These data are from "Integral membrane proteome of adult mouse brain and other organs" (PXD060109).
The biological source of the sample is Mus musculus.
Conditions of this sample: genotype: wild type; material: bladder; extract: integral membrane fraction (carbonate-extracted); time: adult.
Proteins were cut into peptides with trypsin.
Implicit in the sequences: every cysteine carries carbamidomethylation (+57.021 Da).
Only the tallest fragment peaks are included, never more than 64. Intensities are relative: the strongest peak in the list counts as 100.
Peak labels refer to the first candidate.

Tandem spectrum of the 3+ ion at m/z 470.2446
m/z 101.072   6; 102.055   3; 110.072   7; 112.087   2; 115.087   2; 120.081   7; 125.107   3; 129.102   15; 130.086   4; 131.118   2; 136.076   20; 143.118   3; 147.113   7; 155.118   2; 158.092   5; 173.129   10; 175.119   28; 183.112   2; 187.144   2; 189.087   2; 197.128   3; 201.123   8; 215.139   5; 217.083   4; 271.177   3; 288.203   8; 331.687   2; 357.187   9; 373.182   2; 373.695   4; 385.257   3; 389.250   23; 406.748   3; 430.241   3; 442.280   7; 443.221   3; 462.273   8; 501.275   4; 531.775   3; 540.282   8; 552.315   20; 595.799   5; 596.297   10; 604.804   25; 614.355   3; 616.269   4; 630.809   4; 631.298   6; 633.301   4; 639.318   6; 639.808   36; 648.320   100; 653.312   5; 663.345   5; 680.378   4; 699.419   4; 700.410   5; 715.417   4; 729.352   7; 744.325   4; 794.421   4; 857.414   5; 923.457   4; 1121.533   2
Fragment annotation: 175.119 is y_1 +R; 288.203 is y_2 +L; 389.250 is y_3 +T; 552.315 is y_4 +Y; 680.378 is y_5 +Q; 794.421 is y_6 +N; 923.457 is y_7 +E; 540.282 is y_8++ +R; 604.804 is y_9++ +E; 648.320 is y_10++ +S; 201.123 is b_2 +LS; 729.352 is b_6; 857.414 is b_7 +Q; 158.092 is y_1-NH3; 271.177 is y_2-NH3; 663.345 is y_5-NH3; 331.687 is y_5-H2O++; 531.775 is y_8-NH3++; 595.799 is y_9-H2O++; 596.297 is y_9-NH3++; 639.318 is y_10-H2O++; 639.808 is y_10-NH3++; 183.112 is b_2-H2O; 173.129 is a_2; 187.144 is internal TL-CO; 189.087 is internal SE-CO; 197.128 is internal TL-H2O; 215.139 is internal TL; 217.083 is internal SE; 373.182 is internal SER; 101.072 is immonium Q; 102.055 is immonium E; 112.087 is immonium R-NH3; 136.076 is immonium Y
Proposed peptide: LSERENQYTLR [high]
Precursor mass error: +0.9 ppm | Intensity explained: 73% | Bonds covered: 10 of 10 | Protein match: Laminin subunit alpha-4 (Lama4, P97927) | Location: 318-328 | Organism: Mus musculus | Measured neutral mass: 1407.712 Da | Order taken from the database: none